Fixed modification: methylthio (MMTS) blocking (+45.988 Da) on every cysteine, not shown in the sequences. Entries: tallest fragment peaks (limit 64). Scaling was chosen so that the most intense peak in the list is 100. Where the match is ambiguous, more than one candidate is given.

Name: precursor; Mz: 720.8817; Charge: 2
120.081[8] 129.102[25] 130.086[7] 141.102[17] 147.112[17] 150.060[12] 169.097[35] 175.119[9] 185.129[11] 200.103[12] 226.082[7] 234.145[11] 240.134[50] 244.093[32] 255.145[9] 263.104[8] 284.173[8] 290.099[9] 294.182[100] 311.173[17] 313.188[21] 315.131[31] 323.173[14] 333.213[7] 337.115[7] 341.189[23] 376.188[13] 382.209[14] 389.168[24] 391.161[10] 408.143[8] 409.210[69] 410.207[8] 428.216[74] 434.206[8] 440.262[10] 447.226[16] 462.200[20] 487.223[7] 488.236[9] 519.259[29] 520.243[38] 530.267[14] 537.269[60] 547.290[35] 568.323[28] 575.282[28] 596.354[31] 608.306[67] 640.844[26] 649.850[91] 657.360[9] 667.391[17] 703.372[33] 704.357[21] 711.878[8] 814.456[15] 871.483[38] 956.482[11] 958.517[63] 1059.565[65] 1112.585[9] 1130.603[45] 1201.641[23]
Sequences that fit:
1. AAPAATSGFVGAVGHK 99%
Modified residues: none; Elemental formula: C64H101N19O19; Error: -2.3 ppm; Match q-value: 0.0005; Termini: one end was not made by the enzyme
Matched peaks:
y1 +K 147.112
y2 +H 284.173
y4 +VG 440.262
y6 +GA 568.323
y7 +V 667.391
y8 +F 814.456
y9 +G 871.483
y10 +S 958.517
y11 +T 1059.565
y12 +A 1130.603
y13 +A 1201.641
y14^2 +P 649.850
b3 +AAP 240.134
b4 +A 311.173
b5 +A 382.209
y1-H2O 129.102
y1-NH3 130.086
y12-H2O 1112.585
y14-H2O^2 640.844
p-H2O^2 711.878
internal PAATS 428.216
F immonium 120.081

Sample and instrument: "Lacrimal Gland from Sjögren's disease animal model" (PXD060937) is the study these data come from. The sample was sourced from Mus musculus. Digestion was done with trypsin. Mass spectrometer: Orbitrap Fusion ETD. Fragmentation method: HCD.